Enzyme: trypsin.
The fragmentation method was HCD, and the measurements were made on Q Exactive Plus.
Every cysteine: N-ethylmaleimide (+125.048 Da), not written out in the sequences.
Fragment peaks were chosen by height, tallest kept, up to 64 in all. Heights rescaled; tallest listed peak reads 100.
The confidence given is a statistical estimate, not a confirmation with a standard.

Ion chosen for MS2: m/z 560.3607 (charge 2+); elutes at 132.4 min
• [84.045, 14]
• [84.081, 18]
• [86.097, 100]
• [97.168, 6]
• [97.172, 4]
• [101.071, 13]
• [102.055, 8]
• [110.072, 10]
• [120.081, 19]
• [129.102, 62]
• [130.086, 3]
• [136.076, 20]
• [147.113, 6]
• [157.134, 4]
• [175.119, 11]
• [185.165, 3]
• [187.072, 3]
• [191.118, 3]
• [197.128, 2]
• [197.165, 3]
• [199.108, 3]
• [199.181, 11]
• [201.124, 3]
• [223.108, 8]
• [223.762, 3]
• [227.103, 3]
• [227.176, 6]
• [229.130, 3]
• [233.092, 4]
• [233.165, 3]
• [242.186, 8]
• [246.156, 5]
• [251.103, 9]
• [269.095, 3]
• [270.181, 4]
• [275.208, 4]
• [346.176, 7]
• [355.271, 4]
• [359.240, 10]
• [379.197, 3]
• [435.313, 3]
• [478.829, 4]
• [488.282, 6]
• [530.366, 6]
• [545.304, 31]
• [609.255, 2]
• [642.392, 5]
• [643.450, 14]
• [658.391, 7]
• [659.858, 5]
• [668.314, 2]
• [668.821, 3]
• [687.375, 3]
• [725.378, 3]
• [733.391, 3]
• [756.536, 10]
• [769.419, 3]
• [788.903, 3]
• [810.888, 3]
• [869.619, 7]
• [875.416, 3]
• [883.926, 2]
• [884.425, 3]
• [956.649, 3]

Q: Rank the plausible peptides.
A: YSLLLAAIKK
How sure: 0.99
Not ruled out: nothing close

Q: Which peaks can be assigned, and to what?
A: 147.113 y1, 275.208 y2, 530.366 y5, 643.450 y6, 756.536 y7, 869.619 y8, 435.313 y8 2+, 956.649 y9, 478.829 y9 2+, 251.103 b2, 129.102 y1-H2O, 130.086 y1-NH3, 233.092 b2-H2O, 346.176 b3-H2O, 223.108 a2, 84.081 immonium K-NH3, 86.097 immonium L/I, 136.076 immonium Y